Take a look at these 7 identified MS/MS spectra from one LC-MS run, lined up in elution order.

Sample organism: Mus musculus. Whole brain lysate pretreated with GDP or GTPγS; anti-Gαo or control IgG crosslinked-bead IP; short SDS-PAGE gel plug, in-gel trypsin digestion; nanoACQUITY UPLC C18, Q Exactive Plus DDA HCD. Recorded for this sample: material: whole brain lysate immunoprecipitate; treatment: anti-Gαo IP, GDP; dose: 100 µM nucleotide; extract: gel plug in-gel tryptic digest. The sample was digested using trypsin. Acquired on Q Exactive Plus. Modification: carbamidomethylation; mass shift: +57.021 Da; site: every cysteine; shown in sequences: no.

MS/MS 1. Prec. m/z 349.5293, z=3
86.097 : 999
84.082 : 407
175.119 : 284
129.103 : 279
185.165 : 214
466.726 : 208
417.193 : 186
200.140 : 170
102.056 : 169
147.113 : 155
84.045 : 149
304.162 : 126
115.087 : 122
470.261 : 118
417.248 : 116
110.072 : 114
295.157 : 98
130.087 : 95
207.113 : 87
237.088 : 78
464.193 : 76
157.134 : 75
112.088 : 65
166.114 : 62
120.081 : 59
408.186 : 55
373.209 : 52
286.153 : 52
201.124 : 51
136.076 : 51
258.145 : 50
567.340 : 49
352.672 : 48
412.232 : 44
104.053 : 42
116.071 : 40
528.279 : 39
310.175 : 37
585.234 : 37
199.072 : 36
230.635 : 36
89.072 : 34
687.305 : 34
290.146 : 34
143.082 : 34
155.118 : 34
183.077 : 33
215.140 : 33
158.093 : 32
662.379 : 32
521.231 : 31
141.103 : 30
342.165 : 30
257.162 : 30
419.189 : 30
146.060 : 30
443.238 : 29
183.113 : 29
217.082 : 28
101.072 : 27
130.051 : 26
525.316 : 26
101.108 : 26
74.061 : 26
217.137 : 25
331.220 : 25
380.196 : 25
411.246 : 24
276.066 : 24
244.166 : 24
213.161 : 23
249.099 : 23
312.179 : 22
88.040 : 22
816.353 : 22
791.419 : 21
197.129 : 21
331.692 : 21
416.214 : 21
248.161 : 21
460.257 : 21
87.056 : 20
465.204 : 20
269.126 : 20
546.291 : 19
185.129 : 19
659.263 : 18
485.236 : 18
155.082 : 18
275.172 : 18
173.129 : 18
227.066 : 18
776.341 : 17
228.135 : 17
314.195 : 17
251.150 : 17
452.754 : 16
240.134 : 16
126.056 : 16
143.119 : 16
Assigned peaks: 86.097 immonium L/I | 84.082 immonium K-NH3 | 129.103 y1-H2O | 102.056 immonium E | 147.113 y1 | 84.045 immonium E-H2O | 115.087 a2 | 110.072 immonium H | 130.087 y1-NH3 | 258.145 y2-NH3 | 412.232 y3 | 143.082 b2 | 662.379 y5 | 257.162 y2-H2O | 101.072 immonium Q | 525.316 y4 | 101.108 immonium K | 74.061 y1^2 | 380.196 internal IEH | 791.419 y6 | 331.692 y5^2 | 275.172 y2 | 452.754 y7^2
Candidate: AAIEHLHQK (0.99)

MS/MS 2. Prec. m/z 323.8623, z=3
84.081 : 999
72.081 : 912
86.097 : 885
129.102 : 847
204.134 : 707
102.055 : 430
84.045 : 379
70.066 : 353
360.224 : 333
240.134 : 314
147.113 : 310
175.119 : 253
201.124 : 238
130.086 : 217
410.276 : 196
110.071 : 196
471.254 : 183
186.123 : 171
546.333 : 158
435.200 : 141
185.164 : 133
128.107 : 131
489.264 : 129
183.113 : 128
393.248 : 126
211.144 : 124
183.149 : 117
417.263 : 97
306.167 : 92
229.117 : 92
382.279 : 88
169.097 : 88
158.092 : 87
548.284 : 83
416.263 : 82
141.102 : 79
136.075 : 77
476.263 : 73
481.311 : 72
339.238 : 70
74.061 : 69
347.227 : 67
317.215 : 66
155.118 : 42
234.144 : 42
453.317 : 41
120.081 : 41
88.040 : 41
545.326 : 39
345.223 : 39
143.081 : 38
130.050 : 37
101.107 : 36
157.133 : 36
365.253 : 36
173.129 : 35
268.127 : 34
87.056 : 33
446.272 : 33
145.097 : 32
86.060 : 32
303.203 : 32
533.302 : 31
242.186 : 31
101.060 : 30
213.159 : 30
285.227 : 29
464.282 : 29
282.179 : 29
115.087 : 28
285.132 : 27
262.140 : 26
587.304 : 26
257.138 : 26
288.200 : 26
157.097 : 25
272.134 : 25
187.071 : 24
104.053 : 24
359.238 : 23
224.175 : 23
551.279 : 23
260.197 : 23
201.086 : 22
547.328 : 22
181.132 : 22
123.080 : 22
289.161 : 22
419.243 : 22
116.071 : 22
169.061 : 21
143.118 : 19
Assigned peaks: 84.081 immonium K-NH3 | 72.081 immonium V | 86.097 immonium L/I | 129.102 y1-H2O | 204.134 y2 | 102.055 immonium E | 84.045 immonium E-H2O | 70.066 immonium P | 360.224 y4 | 240.134 internal PAA | 147.113 y1 | 130.086 y1-NH3 | 410.276 b4 | 471.254 y5-H2O | 186.123 y2-H2O | 489.264 y5 | 393.248 b4-NH3 | 382.279 a4 | 481.311 b5 | 339.238 b3 | 74.061 y1^2 | 453.317 a5 | 101.107 a1 | 303.203 y3 | 242.186 b2 | 464.282 b5-NH3 | 282.179 internal LPA | 224.175 b2-H2O
Candidate: KLPAAEGVGK (0.99)

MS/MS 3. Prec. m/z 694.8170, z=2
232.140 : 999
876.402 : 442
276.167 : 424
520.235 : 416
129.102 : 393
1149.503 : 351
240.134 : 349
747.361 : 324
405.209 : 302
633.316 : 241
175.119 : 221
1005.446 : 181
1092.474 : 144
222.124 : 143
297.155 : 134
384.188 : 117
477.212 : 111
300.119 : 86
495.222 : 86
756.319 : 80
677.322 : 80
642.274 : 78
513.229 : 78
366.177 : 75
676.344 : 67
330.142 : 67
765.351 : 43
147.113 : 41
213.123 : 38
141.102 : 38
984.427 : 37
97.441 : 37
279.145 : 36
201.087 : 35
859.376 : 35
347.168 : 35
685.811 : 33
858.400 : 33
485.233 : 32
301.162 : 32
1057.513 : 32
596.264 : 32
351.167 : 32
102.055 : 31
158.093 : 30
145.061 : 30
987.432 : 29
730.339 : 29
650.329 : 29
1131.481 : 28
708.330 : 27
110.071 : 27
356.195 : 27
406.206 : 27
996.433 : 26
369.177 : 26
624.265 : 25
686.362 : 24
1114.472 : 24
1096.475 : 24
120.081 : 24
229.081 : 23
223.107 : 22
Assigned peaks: 876.402 y7 | 276.167 y2 | 520.235 y4 | 1149.503 y10 | 240.134 b2 | 747.361 y6 | 405.209 y3 | 633.316 y5 | 175.119 y1 | 1005.446 y8 | 1092.474 y9 | 222.124 b2-H2O | 297.155 b3 | 384.188 b4 | 495.222 b5-H2O | 756.319 b7 | 642.274 b6 | 513.229 b5 | 366.177 b4-H2O | 984.427 b9 | 279.145 b3-H2O | 859.376 y7-NH3 | 685.811 prec-H2O^2 | 858.400 y7-H2O | 485.233 a5 | 102.055 immonium E | 158.093 y1-NH3 | 145.061 internal GS | 987.432 y8-H2O | 730.339 y6-NH3 | 1131.481 y10-H2O | 356.195 a4 | 624.265 b6-H2O | 223.107 b2-NH3
Candidate: [-17.0265]-QKGSEENLDETR (0.99)

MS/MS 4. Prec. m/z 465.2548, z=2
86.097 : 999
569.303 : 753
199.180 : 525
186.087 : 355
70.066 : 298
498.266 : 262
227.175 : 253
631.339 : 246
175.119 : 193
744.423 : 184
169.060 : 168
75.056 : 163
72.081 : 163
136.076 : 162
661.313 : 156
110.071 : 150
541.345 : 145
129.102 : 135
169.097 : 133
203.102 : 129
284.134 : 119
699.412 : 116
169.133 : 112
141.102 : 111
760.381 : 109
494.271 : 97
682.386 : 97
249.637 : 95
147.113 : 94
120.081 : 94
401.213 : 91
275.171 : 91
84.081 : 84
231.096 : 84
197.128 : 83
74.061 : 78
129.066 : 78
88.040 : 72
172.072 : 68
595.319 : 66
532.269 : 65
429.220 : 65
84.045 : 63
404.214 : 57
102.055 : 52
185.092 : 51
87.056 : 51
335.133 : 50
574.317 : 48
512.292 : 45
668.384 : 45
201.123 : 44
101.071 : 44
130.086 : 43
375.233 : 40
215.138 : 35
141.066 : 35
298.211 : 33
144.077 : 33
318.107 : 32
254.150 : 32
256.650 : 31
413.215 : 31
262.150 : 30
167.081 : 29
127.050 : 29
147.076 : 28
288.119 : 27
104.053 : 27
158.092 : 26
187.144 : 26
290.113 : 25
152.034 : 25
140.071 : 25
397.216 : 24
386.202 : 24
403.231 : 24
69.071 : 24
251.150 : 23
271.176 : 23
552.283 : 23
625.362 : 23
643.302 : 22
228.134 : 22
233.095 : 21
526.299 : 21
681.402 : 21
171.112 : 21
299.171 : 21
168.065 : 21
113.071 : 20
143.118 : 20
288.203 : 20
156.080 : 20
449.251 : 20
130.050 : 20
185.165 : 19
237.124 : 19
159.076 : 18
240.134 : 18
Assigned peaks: 86.097 immonium L/I | 186.087 b2 | 631.339 y7 | 744.423 y8 | 169.060 b2-NH3 | 129.102 y1-H2O | 147.113 y1 | 275.171 y3 | 84.081 immonium K-NH3 | 84.045 immonium E-H2O | 404.214 y4 | 102.055 immonium E | 574.317 y6 | 201.123 y2-NH3 | 101.071 immonium Q | 130.086 y1-NH3 | 413.215 b5 | 158.092 a2 | 386.202 y4-H2O | 271.176 a3 | 228.134 internal LGG | 526.299 b6 | 299.171 b3
Candidate: GQLGGIEGAK (0.99)

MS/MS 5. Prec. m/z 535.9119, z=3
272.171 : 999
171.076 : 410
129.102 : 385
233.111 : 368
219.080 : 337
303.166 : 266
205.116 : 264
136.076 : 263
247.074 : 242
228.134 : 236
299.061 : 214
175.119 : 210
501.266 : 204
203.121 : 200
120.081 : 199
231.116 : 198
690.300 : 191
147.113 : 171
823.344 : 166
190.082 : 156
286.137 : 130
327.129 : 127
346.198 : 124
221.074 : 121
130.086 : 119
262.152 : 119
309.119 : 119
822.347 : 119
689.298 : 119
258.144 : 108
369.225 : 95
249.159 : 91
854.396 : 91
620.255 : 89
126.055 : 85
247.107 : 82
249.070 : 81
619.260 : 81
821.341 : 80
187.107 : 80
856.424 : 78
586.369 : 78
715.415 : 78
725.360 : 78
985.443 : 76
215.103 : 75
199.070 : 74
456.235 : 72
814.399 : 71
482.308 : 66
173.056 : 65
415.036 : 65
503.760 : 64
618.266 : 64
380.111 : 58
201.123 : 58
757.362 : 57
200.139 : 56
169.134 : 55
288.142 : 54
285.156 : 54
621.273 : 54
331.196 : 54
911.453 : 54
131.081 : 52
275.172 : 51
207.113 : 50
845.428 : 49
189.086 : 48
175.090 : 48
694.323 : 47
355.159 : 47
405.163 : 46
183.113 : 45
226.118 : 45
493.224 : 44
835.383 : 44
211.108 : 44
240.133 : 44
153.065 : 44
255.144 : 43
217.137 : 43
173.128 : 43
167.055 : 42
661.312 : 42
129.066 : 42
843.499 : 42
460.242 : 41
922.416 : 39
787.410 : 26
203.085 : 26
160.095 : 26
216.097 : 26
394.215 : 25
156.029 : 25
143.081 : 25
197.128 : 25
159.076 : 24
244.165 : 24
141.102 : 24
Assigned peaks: 129.102 y1-H2O | 136.076 immonium Y | 501.266 y4 | 147.113 y1 | 327.129 b3-H2O | 130.086 y1-NH3 | 258.144 y2-NH3 | 854.396 y7 | 725.360 y6 | 985.443 y8 | 199.070 b2-H2O | 275.172 y2 | 189.086 a2 | 493.224 y8^2
Candidate: ESQYLMESHPEQK (0.90)

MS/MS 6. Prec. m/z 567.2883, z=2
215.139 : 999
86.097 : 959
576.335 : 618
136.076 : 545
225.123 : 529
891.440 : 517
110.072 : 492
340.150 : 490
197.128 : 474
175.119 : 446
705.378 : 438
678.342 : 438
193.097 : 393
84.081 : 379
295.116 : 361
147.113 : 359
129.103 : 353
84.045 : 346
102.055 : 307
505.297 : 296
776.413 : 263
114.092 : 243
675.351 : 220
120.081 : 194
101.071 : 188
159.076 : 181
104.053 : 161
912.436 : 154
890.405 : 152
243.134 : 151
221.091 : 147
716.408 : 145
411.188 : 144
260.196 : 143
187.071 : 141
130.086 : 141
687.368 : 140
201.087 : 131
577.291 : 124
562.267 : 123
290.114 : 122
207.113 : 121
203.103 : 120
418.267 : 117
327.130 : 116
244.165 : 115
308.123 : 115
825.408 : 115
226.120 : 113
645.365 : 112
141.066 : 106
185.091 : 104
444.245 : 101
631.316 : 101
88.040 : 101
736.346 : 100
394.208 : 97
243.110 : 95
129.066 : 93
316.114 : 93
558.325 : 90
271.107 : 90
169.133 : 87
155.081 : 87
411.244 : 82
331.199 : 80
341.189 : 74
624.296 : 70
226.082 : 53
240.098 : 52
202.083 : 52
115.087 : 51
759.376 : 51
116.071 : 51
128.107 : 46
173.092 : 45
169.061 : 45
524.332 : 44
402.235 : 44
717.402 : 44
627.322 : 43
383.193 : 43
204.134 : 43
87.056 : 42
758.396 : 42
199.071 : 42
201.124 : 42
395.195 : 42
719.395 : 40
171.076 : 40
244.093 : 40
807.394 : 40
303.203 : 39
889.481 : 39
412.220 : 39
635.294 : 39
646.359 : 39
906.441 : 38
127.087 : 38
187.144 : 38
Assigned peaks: 215.139 a2 | 86.097 immonium L/I | 576.335 y6 | 225.123 b2-H2O | 891.440 y9 | 340.150 b3-H2O | 705.378 y7 | 84.081 immonium K-NH3 | 147.113 y1 | 129.103 y1-H2O | 84.045 immonium E-H2O | 102.055 a1 | 505.297 y5 | 776.413 y8 | 243.134 b2 | 411.188 b4-H2O | 260.196 y2 | 130.086 y1-NH3 | 687.368 y7-H2O | 418.267 y4 | 88.040 immonium D | 316.114 internal DAE | 558.325 y6-H2O | 758.396 y8-H2O
Candidate: ELDAEASGTLK (0.99)
Looks chimeric with: GYSFTTTAER, charge 2, m/z 566.77; its peaks: 175.119 y1 | 221.091 b2 | 308.123 b3 | 577.291 y5 | 678.342 y6 | 825.408 y7 | 912.436 y8

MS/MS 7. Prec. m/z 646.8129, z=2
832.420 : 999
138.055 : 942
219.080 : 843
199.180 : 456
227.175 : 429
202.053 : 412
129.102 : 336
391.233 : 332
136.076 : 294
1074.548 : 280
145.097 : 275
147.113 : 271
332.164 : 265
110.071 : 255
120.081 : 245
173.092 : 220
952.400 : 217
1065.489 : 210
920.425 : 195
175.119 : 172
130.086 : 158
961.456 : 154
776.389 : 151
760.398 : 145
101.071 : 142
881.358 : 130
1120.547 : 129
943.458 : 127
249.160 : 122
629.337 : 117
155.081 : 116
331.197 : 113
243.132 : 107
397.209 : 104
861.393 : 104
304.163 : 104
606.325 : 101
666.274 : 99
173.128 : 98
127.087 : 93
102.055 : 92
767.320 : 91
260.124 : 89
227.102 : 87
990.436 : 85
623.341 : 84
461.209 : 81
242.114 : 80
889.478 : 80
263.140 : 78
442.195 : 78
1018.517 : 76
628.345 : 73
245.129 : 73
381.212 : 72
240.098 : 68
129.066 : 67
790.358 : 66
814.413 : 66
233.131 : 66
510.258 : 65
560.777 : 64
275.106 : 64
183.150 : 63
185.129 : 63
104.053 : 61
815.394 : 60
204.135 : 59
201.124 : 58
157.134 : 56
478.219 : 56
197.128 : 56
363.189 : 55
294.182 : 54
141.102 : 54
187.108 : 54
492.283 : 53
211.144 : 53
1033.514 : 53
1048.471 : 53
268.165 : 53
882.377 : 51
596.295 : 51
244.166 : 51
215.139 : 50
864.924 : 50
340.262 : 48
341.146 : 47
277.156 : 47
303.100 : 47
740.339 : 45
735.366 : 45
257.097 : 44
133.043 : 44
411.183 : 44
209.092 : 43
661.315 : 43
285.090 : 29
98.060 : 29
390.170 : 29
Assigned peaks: 832.420 y7 | 219.080 b2 | 129.102 y1-H2O | 391.233 y3 | 1074.548 y9 | 147.113 y1 | 332.164 b3 | 120.081 immonium F | 130.086 y1-NH3 | 961.456 y8 | 943.458 y8-H2O | 155.081 b2-CH4SO | 397.209 b4-CH4SO | 606.325 y5 | 102.055 immonium E | 461.209 b4 | 442.195 internal PENT | 814.413 y7-H2O | 104.053 immonium M | 815.394 y7-NH3 | 294.182 y2 | 492.283 y4 | 268.165 b3-CH4SO | 341.146 internal PEN | 277.156 y2-NH3 | 735.366 y6 | 390.170 internal M[+15.9949]LE
Candidate: AM[+15.9949]LEPENTPFK (0.99)